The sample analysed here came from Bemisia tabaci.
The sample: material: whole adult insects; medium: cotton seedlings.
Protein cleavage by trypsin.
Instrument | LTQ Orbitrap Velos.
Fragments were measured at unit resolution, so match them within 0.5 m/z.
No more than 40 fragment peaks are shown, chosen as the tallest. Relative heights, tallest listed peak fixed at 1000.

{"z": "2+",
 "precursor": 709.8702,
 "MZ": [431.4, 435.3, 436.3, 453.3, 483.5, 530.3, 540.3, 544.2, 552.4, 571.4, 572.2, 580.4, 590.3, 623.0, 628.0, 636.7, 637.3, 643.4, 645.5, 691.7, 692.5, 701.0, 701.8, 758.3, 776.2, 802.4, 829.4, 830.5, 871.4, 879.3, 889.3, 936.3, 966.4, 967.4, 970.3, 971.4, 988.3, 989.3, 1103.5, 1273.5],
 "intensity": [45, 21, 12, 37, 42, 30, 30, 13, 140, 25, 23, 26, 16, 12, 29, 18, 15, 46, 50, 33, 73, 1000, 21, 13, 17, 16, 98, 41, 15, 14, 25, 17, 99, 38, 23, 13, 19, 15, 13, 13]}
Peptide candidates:
#1 EWHHWLVGNIK (prob. 0.99)
PTMs: none
Formula: C68H95N19O15
Theoretical neutral mass: 1417.7255 Da
Intensity explained: 77%
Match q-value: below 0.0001
Order taken from the database: G8-N9, I10-K11
Matched peaks:
431.4	y(4)+
435.3	b(3)-H2O+
453.3	b(3)+
530.3	y(5)+
552.4	y(9)++
580.4	b(9)++
643.4	y(6)+
645.5	y(10)++
701.0	precursor-H2O++
829.4	y(7)+
830.5	y(7)+ isotope
889.3	b(6)+
966.4	y(8)+
967.4	y(8)+ isotope
970.3	b(7)-H2O+
971.4	b(7)-H2O+ isotope